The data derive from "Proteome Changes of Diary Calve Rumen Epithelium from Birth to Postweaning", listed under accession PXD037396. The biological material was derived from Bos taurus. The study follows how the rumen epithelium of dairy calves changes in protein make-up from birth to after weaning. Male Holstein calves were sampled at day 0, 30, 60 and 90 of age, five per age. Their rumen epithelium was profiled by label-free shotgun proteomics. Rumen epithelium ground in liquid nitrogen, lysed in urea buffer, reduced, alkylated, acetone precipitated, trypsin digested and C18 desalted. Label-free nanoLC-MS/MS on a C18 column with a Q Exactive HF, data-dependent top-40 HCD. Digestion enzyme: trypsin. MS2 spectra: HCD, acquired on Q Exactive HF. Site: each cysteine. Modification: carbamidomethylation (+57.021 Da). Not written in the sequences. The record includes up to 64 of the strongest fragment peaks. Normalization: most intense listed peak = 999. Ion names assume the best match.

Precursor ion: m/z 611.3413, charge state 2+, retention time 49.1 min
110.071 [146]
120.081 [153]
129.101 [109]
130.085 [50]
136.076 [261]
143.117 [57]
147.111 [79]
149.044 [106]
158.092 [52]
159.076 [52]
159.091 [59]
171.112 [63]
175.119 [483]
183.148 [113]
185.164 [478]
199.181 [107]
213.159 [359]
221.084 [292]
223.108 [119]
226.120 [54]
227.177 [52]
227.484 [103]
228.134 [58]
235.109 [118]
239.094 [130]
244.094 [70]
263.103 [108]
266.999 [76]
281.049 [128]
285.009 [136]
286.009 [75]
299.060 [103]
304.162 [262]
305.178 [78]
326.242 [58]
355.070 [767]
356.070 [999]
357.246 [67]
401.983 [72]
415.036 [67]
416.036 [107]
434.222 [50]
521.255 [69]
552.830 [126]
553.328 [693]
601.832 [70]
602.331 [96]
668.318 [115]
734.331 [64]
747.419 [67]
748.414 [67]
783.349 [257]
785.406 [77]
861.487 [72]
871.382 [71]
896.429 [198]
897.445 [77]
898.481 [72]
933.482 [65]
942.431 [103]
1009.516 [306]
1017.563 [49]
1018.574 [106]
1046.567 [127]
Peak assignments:
- a2, 185.164
- b2, 213.159
- y9, 1009.516
- y7, 783.349
- y8, 896.429
- Imm-F, 120.081
- y6, 668.318
- y1-H2O, 129.101
- parent-H2O++, 602.331
- y1, 147.111
- y3, 305.178
- y5, 521.255
- b3, 326.242
- y1-NH3, 130.085
- y4, 434.222
Possible identities:
- LVLLDFSEGTK: 0.99
Modified residues: none
Elemental formula: C56H92N12O18
Precursor error: +2.3 ppm
From protein: UEV and lactate/malate dehyrogenase domains (UEVLD, A0A3Q1MK61)
Residues: 219-229
Neutral mass: 1220.668 Da
Residues the ladder does not order: L1-V2, G9-T10